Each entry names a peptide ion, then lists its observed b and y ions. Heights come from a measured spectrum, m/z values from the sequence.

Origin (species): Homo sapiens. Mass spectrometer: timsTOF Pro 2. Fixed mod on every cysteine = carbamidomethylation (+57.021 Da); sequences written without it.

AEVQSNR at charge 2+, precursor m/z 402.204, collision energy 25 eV
> 376.194	95 y3
> 504.252	50 y4
> 515.246	32 b5
> 603.321	100 y5
> 732.363	31 y6

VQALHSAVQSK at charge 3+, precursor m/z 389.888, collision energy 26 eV
> 228.134	100 b2
> 234.145	36 y2
> 299.171	44 b3
> 362.203	34 y3
> 378.704	64 y7^2
> 435.246	14 y8^2
> 470.764	62 y9^2
> 619.341	56 y6
> 707.383	27 b7
> 756.400	47 y7
> 806.452	25 b8
> 869.484	10 y8

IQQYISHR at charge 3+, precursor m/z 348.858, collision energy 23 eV
> 242.150	34 b2
> 312.178	33 y2
> 338.182	30 y5^2
> 370.208	29 b3
> 399.210	100 y3
> 512.294	21 y4
> 533.272	28 b4
> 675.357	36 y5
> 803.416	20 y6

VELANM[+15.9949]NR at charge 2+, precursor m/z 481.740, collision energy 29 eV
> 229.118	12 b2
> 289.162	11 y2
> 342.202	20 b3
> 527.282	23 b5
> 550.240	43 y4
> 621.277	100 y5
> 734.361	42 y6
> 863.404	25 y7

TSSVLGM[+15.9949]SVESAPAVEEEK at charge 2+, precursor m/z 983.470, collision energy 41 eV
> 375.187	28 b4
> 405.198	52 y3
> 488.271	100 b5
> 534.241	46 y4
> 545.293	51 b6
> 692.328	24 b7
> 779.360	22 b8
> 801.399	59 y7
> 872.436	28 y8
> 878.429	28 b9
> 959.468	33 y9
> 1007.471	33 b10
> 1088.511	28 y10

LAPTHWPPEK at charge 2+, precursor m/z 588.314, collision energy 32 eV
> 276.155	48 y2
> 470.261	100 y4
> 656.340	63 y5
> 706.367	39 b6
> 793.399	14 y6
> 894.447	32 y7
> 991.500	63 y8

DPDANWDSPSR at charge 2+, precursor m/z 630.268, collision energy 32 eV
> 262.151	38 y2
> 328.114	100 b3
> 359.204	62 y3
> 399.151	48 b4
> 446.236	78 y4
> 513.194	54 b5
> 561.263	48 y5
> 699.273	40 b6
> 747.342	92 y6
> 861.385	62 y7
> 932.422	69 y8
> 1047.449	13 y9

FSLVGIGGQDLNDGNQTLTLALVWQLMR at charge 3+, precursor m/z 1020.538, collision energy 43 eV
> 235.108	11 b2
> 306.159	48 y2
> 348.192	36 b3
> 419.243	89 y3
> 447.260	56 b4
> 504.282	58 b5
> 547.302	52 y4
> 615.855	30 y10^2
> 617.366	77 b6
> 674.387	37 b7
> 733.381	100 y5
> 832.450	43 y6
> 859.467	29 b9
> 945.534	30 y7
> 1016.571	44 y8
> 1043.559	23 y18^2
> 1087.578	24 b11
> 1129.655	27 y9
> 1316.648	12 b13
> 1343.787	31 y11